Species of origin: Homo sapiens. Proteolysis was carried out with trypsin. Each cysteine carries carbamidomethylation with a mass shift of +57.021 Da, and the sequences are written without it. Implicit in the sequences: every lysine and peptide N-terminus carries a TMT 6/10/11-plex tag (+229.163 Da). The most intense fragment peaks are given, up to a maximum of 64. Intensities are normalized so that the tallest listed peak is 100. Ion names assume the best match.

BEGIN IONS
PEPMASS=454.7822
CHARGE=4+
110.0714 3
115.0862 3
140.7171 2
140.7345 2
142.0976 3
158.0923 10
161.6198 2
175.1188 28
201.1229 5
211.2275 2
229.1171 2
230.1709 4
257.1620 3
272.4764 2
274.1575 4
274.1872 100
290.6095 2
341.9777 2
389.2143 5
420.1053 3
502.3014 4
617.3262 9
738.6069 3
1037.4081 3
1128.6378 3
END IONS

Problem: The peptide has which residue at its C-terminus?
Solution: The residue is arginine (R).

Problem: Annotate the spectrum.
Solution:
mz,ion
158.0923,y1-17
175.1188,y1
201.1229,LD-28 internal
229.1171,LD internal
230.1709,intact tag
257.1620,y2-17
274.1872,y2
389.2143,y3
502.3014,y4
617.3262,y5

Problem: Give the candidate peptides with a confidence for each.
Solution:
1. RKLETLDLDVR (prob. 99%)